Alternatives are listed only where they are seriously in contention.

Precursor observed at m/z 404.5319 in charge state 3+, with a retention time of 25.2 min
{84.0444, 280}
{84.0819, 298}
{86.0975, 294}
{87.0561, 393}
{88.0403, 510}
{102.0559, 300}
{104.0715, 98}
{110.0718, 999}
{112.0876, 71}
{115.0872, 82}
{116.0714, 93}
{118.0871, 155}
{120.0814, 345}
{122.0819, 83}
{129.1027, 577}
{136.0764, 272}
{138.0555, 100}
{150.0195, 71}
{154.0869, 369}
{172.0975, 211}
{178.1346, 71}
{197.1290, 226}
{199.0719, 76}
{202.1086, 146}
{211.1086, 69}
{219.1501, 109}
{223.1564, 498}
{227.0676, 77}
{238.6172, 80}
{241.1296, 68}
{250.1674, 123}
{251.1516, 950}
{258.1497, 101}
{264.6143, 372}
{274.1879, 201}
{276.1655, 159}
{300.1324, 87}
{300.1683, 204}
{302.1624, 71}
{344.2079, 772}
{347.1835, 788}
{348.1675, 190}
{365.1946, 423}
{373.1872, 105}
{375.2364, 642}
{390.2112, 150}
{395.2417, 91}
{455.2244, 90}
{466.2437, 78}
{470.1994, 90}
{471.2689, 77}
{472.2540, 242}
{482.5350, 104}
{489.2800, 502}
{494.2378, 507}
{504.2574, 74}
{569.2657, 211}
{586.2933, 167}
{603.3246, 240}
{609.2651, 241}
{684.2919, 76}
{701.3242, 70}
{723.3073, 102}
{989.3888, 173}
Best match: HLNEDNNTRV (99%)
Formula: C48H78N18O19
Precursor mass error: +4.0 ppm
Matched intensity: 59%
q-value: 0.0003
Source protein: Cleavage stimulation factor subunit 3 (CSTF3, Q12996)
Organism: Homo sapiens
Stretches of unproven order: H1-L2
Assignments:
- 84.0444: immonium E-H2O
- 86.0975: immonium L/I
- 87.0561: immonium N
- 88.0403: immonium D
- 102.0559: immonium E
- 110.0718: immonium H
- 112.0876: immonium R-NH3
- 118.0871: y1
- 223.1564: a2
- 238.6172: b4-H2O²⁺
- 251.1516: b2
- 274.1879: y2
- 302.1624: y5²⁺
- 347.1835: b3-H2O
- 348.1675: b3-NH3
- 365.1946: b3
- 375.2364: y3
- 466.2437: a4
- 471.2689: y4-H2O
- 472.2540: y4-NH3
- 489.2800: y4
- 494.2378: b4
- 586.2933: y5-NH3
- 603.3246: y5
- 609.2651: b5
- 701.3242: y6-NH3
- 723.3073: b6

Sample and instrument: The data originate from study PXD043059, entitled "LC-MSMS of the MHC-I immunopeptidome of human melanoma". The sample under study is from Homo sapiens. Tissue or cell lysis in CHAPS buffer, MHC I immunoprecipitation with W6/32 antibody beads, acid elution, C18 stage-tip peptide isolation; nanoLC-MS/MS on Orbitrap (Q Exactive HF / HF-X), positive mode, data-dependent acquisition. Experimental condition: extract: MHC class I immunoprecipitated peptides. The peptides under study were measured in the absence of a protease digestion step.